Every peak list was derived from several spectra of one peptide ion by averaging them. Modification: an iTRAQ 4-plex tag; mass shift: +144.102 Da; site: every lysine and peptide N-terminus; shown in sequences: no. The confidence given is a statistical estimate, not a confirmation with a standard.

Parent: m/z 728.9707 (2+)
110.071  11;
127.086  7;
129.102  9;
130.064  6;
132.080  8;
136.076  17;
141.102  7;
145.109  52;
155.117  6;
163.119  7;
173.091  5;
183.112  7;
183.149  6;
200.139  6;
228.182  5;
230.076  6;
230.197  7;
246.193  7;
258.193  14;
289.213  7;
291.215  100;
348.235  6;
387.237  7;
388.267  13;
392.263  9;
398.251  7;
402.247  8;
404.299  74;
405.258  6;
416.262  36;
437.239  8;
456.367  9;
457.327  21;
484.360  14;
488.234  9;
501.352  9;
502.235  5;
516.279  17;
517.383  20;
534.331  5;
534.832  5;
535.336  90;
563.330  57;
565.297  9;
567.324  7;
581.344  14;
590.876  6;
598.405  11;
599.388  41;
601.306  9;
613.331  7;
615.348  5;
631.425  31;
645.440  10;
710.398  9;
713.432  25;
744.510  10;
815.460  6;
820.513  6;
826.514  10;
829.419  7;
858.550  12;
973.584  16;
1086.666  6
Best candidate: LLIDNINIIK
Certainty: 0.99
Explained intensity: 46%
Annotation:
* 145.109 = whole tag
* 230.076 = int(DN)
* 230.197 = a1
* 258.193 = b1
* 291.215 = y1
* 404.299 = y2
* 456.367 = a3
* 484.360 = b3
* 517.383 = y3
* 534.832 = y8-H2O++
* 599.388 = b4
* 631.425 = y4
* 713.432 = b5
* 744.510 = y5
* 826.514 = b6
* 858.550 = y6
* 973.584 = y7
* 1086.666 = y8

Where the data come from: The biological source of the sample is Plasmodium falciparum. The technique used to fragment the peptides was HCD.